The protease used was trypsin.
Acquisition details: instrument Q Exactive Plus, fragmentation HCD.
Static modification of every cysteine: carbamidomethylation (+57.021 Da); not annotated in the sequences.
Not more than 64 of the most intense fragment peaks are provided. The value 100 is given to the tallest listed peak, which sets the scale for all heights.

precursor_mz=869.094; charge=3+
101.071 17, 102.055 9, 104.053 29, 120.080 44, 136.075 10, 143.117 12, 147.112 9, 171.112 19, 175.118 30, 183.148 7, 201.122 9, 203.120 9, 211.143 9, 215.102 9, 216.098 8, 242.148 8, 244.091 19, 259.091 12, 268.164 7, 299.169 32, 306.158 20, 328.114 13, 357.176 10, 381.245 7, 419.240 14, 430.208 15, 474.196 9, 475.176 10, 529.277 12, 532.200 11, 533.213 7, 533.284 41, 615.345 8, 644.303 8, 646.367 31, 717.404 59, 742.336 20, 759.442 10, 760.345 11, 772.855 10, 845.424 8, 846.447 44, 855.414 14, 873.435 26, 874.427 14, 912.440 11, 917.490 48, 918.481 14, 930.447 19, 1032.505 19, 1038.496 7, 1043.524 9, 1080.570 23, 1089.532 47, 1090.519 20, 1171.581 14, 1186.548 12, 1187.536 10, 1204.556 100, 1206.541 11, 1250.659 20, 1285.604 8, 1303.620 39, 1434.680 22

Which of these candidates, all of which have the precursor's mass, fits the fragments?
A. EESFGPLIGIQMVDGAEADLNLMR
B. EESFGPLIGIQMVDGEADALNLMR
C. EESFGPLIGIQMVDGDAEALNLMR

C
b and y ions matched in the spectrum: 16 for A, 17 for B and 19 for C.

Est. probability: 99%
Labelled peaks: Imm-Q 101.071, a1 102.055, Imm-M 104.053, Imm-F 120.080, internal IG-CO 143.117, internal IG 171.112, y1 175.118, internal PL-CO 183.148, internal PL 211.143, internal VD 215.102, internal IQ 242.148, internal GDA 244.091, b2 259.091, internal GPL 268.164, internal GIQ 299.169, y2 306.158, b3-H2O 328.114, internal GPLI 381.245, y3 419.240, internal GIQM 430.208, internal QMVD 474.196, b4-H2O 475.176, b5-H2O 532.200, y4 533.284, y5 646.367, y6 717.404, b7-H2O 742.336, b7 760.345, y14-H2O++ 772.855, y7 846.447, b8-H2O 855.414, b8 873.435, b9-H2O 912.440, y8 917.490, b9 930.447, y9 1032.505, b10 1043.524, y10 1089.532, b11 1171.581, y11-H2O 1186.548, y11-NH3 1187.536, y11 1204.556, b12-NH3 1285.604, y12 1303.620, y13 1434.680